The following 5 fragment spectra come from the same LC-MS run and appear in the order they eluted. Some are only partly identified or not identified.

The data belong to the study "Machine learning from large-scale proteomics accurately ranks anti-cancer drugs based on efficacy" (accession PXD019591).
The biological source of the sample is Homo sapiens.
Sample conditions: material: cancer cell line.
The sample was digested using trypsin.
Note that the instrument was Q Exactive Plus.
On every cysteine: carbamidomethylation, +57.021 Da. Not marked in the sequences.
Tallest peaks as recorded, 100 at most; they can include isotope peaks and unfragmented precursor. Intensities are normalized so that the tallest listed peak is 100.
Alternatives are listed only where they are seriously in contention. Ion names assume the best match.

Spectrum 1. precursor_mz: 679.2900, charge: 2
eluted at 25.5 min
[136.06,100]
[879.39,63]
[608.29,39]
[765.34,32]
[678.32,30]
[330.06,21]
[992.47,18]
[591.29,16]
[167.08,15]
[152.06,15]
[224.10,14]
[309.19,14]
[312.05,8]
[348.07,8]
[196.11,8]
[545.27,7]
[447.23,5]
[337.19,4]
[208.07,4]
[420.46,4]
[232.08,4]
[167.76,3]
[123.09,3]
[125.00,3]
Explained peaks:
447.23: y4
591.29: y6 +GS
765.34: y8 +SS
879.39: y9 +N
992.47: y10 +L
545.27: y11^2 +P
Putative peptide: TS(ph)PLNSSGSSQGR
Assignment confidence: likely, 80%
Other contenders: T(ph)SPLNSSGSSQGR (long shot, 20%)
Taxon: Homo sapiens

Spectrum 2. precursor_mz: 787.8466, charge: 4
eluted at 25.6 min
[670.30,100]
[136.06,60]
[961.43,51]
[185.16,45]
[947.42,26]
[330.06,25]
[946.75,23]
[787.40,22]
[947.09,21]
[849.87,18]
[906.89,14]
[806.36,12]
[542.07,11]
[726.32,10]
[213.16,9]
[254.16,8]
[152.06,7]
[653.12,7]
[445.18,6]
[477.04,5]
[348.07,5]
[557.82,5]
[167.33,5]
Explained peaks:
961.43: y10
670.30: y14^2
806.36: y17^2 +GSQ
849.87: y18^2 +S
906.89: y19^2 +N
213.16: b2 +LV
185.16: a2
254.16: internal PR
Putative peptide: LVPRPGS(ph)GSSSGSSNSGSQPGSHPGSQSGSGER
Assignment confidence: long shot, 10%
Other contenders: LVPRPGSGSSS(ph)GSSNSGSQPGSHPGSQSGSGER (long shot, 10%); LVPRPGSGSS(ph)SGSSNSGSQPGSHPGSQSGSGER (long shot, 10%); LVPRPGSGS(ph)SSGSSNSGSQPGSHPGSQSGSGER (long shot, 10%); something unlisted (toss-up, 60%)

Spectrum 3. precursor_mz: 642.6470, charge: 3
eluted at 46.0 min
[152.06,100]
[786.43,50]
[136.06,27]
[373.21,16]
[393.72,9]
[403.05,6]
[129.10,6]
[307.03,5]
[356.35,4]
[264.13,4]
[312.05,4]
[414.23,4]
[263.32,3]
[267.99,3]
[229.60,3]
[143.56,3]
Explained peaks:
373.21: y3 +PEK
786.43: y7
393.72: y7^2
129.10: y1-18
Putative peptide: T(ph)PLSQSM(ox)SVLPTSKPEK
Assignment confidence: long shot, 25%
Other contenders: TPLSQSM(ox)S(ph)VLPTSKPEK (long shot, 15%); TPLS(ph)QSM(ox)SVLPTSKPEK (long shot, 10%); TPLSQS(ph)M(ox)SVLPTSKPEK (long shot, 10%); something unlisted (toss-up, 40%)

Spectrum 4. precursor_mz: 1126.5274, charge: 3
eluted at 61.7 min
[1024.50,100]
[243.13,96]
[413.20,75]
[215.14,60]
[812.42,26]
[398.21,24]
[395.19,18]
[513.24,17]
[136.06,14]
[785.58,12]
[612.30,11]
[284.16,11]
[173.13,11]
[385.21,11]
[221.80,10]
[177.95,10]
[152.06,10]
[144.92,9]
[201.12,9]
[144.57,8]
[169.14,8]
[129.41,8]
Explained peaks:
398.21: y3 +HNK
513.24: y4 +D
612.30: y5 +V
812.42: y7 +SL
1024.50: y9 +PD
243.13: b2 +IE
413.20: b4-18
215.14: a2
Putative peptide: IETSIGQSTVIIDLTEDS(ph)NEQPDSLVDHNK
Assignment confidence: long shot, 15%
Other contenders: IETSIGQS(ph)TVIIDLTEDSNEQPDSLVDHNK (long shot, 10%); IETS(ph)IGQSTVIIDLTEDSNEQPDSLVDHNK (long shot, 10%); IETSIGQSTVIIDLT(ph)EDSNEQPDSLVDHNK (long shot, 10%); something unlisted (toss-up, 55%)

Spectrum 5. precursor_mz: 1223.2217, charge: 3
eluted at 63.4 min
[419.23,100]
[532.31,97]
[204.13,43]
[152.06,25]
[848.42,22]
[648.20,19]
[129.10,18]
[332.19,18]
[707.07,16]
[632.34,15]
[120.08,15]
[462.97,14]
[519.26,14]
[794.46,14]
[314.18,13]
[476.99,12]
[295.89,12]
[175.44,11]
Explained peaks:
204.13: y2 +GK
332.19: y3 +Q
419.23: y4 +S
532.31: y5 +L
519.26: b4
632.34: b5 +L
848.42: b7 +SE
129.10: y1-18
314.18: y3-18
120.08: immonium F
Putative peptide: KFQDLSEGSSISQLSFAEDIS(ph)ADEDDQILSQGK
Assignment confidence: long shot, 15%
Other contenders: KFQDLSEGSSIS(ph)QLSFAEDISADEDDQILSQGK (long shot, 10%); KFQDLSEGSSISQLS(ph)FAEDISADEDDQILSQGK (long shot, 10%); KFQDLSEGSS(ph)ISQLSFAEDISADEDDQILSQGK (long shot, 10%); something unlisted (toss-up, 55%)